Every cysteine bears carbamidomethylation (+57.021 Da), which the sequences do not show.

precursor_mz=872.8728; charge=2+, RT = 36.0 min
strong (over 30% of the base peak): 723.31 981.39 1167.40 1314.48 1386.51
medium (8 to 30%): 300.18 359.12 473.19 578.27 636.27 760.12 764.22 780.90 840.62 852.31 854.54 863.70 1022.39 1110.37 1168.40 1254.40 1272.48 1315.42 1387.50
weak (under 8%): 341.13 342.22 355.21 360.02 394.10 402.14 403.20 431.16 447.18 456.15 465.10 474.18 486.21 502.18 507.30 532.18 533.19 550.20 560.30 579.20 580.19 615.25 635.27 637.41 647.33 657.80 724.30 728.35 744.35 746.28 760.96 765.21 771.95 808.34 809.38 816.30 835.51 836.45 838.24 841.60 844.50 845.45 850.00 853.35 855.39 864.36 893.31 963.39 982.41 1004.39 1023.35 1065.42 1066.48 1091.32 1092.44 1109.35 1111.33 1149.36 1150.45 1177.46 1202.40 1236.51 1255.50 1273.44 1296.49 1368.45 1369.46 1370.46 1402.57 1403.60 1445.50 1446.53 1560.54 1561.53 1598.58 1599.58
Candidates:
* LADMFGEEESYNPDK (prob. 0.99)
PTMs: none; Chemical formula: C75H109N17O29S; Calculated mass: 1743.7298 Da; Precursor error: +0.7 ppm; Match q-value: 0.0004; Precursor neutral mass: 1743.731 Da; Termini: one end was not made by the enzyme
Ion assignments: y10 = 1167.40; y11 = 1314.48; y6 = 723.31; b12 = 1386.51; y8 = 981.39; y10 13C = 1168.40; y3 = 359.12; y7 = 852.31; y4 = 473.19; precursor-18^2 = 863.70; y9 = 1110.37; b5 = 578.27; b9 = 1022.39; b11 = 1272.48; b7 = 764.22; y5 = 636.27; y11 13C = 1315.42; b12 13C = 1387.50; b11-18 = 1254.40; b3 = 300.18; y13^2 = 780.90; b8 = 893.31; y8 13C = 982.41; b12-17 = 1369.46; b10 = 1109.35; b12-18 = 1368.45; y12 = 1445.50; y3-18 = 341.13; y13 = 1560.54; a5 = 550.20; y9 13C = 1111.33; y10-18 = 1149.36; b14 = 1598.58; b11 13C = 1273.44; y6 13C = 724.30; y14^2 = 816.30; y7 13C = 853.35; b7-18 = 746.28; b5 13C = 579.20; b4 = 431.16; b9 13C = 1023.35; b6 = 635.27; y4-17 = 456.15; b11-18 13C = 1255.50; y4 13C = 474.18; b7 13C = 765.21; y3 13C = 360.02; y9-18 = 1092.44; b9-18 = 1004.39; y8-18 = 963.39; b10-18 = 1091.32; y11-18 = 1296.49; y12 13C = 1446.53; b12-17 13C = 1370.46; b5-18 = 560.30; b14 13C = 1599.58; y5 13C = 637.41; y13 13C = 1561.53

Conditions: The sample: run type: standard; material: synthetic tryptic peptide pool. These are CID spectra acquired on Orbitrap Fusion ETD. Expect fragment mass errors of up to 0.5 m/z. Sample: chemically synthesised peptides.